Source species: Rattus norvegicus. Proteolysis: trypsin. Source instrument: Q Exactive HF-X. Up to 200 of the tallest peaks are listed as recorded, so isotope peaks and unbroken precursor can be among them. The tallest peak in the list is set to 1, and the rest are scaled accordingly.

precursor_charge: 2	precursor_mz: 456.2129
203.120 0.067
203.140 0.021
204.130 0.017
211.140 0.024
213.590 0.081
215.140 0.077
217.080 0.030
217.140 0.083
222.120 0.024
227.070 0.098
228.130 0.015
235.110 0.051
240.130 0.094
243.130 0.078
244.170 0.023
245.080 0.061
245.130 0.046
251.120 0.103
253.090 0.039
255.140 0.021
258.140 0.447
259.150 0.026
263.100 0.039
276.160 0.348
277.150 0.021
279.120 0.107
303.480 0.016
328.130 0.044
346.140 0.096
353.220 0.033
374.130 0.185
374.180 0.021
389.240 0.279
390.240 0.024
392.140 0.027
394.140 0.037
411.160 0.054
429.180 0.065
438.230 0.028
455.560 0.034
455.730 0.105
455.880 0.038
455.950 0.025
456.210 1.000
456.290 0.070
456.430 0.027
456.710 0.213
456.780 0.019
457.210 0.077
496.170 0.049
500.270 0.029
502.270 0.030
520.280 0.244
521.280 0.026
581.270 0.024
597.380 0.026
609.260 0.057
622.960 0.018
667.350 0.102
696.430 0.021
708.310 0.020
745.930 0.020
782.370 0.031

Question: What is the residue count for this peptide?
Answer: Number of residues: 7.

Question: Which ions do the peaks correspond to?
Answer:
276.160: y2 +EK
389.240: y3 +I
520.280: y4 +M
667.350: y5 +F
782.370: y6 +D
245.080: b2 +ED
392.140: b3 +F
258.140: y2-18
502.270: y4-18
227.070: b2-18
374.130: b3-18
217.080: a2
456.210: prec^2+
245.130: MI internal
390.240: y3 M+1
456.710: prec^2+ M+1
457.210: prec^2+ M+2
521.280: y4 M+1

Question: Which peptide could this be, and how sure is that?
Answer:
* EDFMIEK: very likely

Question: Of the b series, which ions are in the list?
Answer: b2 and b3.

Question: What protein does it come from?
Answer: Cytochrome P450 2A1 (Cyp2a1, P11711), residues 244 to 250 (not unique: other genes encoding it, 1).